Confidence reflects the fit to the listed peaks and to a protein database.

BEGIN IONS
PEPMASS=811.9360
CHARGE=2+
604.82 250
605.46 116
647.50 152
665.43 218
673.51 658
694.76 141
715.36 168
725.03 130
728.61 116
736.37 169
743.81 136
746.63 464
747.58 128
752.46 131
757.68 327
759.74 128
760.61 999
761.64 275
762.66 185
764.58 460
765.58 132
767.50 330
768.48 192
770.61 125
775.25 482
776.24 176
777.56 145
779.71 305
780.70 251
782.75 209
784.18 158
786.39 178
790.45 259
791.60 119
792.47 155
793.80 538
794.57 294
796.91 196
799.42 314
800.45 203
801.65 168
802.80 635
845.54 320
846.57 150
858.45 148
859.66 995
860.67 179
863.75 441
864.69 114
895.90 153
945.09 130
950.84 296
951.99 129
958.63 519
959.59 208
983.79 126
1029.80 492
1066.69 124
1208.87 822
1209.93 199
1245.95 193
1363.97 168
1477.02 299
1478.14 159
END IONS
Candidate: TYLSEAVVSN[+0.9840]GQLLK
Confidence in the match: 0.80
Next best: TYLSEAVVSNGQ[+0.9840]LLK (0.15)
The site of the modification is ambiguous.
Precursor neutral mass: 1621.857 Da
Peak assignments under the best match: 673.51 (y6+); 760.61 (y7+); 859.66 (y8+); 958.63 (y9+); 1029.80 (y10+); 1245.95 (y12+); 665.43 (b6+); 764.58 (b7+); 863.75 (b8+); 950.84 (b9+); 1363.97 (b13+); 1477.02 (b14+); 647.50 (b6-H2O+); 746.63 (b7-H2O+); 845.54 (b8-H2O+); 802.80 (precursor-H2O++); 747.58 (b7-H2O+ isotope); 761.64 (y7+ isotope); 765.58 (b7+ isotope); 846.57 (b8-H2O+ isotope); 860.67 (y8+ isotope); 864.69 (b8+ isotope); 951.99 (b9+ isotope); 959.59 (y9+ isotope); 1478.14 (b14+ isotope)

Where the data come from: The sample was sourced from Selaginella moellendorffii. Conditions of this sample: run type: fraction series; material: green tissue; extract: native protein extract, size exclusion chromatography; fraction: SEC fraction 12. Enzymatic digestion was performed using trypsin. Acquired on Orbitrap Fusion Lumos. Fragment tolerance: 0.5 m/z.